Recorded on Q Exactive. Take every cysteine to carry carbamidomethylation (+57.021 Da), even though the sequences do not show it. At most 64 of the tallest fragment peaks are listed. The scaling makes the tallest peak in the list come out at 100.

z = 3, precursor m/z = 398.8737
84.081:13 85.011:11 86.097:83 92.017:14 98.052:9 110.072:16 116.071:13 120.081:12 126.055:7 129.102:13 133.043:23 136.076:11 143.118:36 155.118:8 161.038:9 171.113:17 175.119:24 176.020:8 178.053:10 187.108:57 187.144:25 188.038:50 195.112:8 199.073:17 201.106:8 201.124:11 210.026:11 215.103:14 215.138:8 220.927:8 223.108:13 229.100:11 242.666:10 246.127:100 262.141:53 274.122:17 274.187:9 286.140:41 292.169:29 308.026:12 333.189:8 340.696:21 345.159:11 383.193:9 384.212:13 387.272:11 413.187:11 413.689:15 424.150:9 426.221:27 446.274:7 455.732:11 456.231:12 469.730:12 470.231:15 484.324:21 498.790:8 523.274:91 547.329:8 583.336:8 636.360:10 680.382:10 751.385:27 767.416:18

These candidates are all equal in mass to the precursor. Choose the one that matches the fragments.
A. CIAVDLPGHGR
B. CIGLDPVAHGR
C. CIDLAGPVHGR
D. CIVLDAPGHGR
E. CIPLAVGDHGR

Option A: CIAVDLPGHGR.

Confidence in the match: 99%
Annotated peaks: 175.119 = y1 | 426.221 = y4 | 523.274 = y5 | 262.141 = y5²⁺ | 636.360 = y6 | 751.385 = y7 | 274.122 = b2 | 345.159 = b3 | 133.043 = a1 | 246.127 = a2 | 286.140 = internal AVD | 383.193 = internal DLPG | 86.097 = immonium L/I | 110.072 = immonium H